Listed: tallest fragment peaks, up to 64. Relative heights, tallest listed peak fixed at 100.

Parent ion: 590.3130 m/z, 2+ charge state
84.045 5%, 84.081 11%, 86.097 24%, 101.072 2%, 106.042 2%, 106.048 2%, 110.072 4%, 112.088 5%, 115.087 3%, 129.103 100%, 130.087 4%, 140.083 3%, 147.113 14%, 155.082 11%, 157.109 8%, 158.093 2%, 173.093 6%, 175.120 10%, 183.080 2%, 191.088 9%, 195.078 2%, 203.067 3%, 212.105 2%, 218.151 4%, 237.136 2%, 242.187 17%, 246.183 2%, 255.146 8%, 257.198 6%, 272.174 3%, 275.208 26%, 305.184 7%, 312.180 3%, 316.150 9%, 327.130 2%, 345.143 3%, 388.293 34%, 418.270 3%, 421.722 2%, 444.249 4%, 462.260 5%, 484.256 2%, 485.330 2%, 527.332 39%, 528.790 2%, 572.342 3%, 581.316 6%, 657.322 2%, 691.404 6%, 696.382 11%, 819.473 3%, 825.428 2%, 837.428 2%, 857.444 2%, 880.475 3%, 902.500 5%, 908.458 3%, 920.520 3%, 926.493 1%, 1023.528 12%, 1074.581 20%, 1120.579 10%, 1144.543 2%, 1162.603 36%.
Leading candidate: RPTEPAANAPR
Match probability: 0.90
Modifications: none | Molecular formula: C49H82N18O16 | Calculated monoisotopic mass: 1178.6156 Da | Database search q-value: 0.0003 | Source protein: NB-ARC domain protein (SRIMR7_12925, A0ABY3YYC4) | Position in protein: 147-157 | Protein's organism: Streptomyces rimosus | Observed mass: 1178.611 Da | Residues whose order the peaks leave open: P2-T3, A6-N8
Ions assigned:
1023.528  y10
696.382  y7
175.120  y1
255.146  y2-NH3
157.109  y1-H2O
581.316  b5
112.088  imm R-NH3
84.045  imm E-H2O
908.458  b9
880.475  a9
272.174  y2
837.428  b8
484.256  b4
158.093  y1-NH3
237.136  b2-NH3
825.428  y8

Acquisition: The sample derives from Streptomyces rimosus subsp. rimosus. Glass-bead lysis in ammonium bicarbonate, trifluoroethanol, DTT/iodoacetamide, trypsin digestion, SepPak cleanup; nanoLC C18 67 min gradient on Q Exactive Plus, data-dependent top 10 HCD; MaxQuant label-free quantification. Conditions of this sample: material: cells. Proteins were cut into peptides with trypsin. Charge deconvolution was applied to those fragments whose charge was readable.